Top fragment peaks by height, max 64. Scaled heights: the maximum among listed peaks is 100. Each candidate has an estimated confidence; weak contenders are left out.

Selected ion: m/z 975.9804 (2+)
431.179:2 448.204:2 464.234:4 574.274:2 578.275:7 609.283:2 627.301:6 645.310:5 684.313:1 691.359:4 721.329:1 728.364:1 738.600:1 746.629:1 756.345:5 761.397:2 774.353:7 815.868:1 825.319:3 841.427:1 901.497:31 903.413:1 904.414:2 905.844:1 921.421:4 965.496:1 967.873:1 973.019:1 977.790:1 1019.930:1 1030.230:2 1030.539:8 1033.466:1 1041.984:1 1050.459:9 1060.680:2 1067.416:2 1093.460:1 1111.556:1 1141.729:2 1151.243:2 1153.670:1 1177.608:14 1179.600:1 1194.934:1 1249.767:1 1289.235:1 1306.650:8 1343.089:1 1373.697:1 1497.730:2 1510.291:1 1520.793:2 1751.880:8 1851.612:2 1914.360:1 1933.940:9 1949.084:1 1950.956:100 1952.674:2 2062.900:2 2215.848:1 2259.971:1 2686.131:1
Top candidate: EATEK[+86.0368]EFEPLLNWMK (0.90)
PTMs: hydroxyisobutyrylation on K5 | Monoisotopic mass: 1949.9445 Da | Error: +0.9 ppm | Explained intensity: 73% | Bonds covered: 8 of 14 | Protein match: Endoplasmin (Hsp90b1, P08113) | Location: 609-623 | Neutral mass: 1949.946 Da | Order taken from the database: E1-E4, P9-L10, W13-K15
Fragment annotation: [(464.234, "y3 +WMK"), (578.275, "y4 +N"), (691.359, "y5 +L"), (901.497, "y7 +PL"), (1030.539, "y8 +E"), (1177.608, "y9 +F"), (1306.650, "y10 +E"), (1520.793, "y11 +K[+86.0368]"), (431.179, "b4"), (645.310, "b5 +K[+86.0368]"), (774.353, "b6 +E"), (921.421, "b7 +F"), (1050.459, "b8 +E"), (1373.697, "b11 +PLL"), (627.301, "b5-H2O"), (756.345, "b6-H2O"), (903.413, "b7-H2O"), (1950.956, "prec"), (574.274, "internal TEK[+86.0368]E")]

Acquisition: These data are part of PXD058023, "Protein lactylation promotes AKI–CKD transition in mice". Origin (species): Mus musculus. Conditions of this sample: material: kidney. Digestion: trypsin. What were the spectra measured on? timsTOF Pro. Processing: isotope clusters collapsed and converted to charge 1; other peaks left as measured.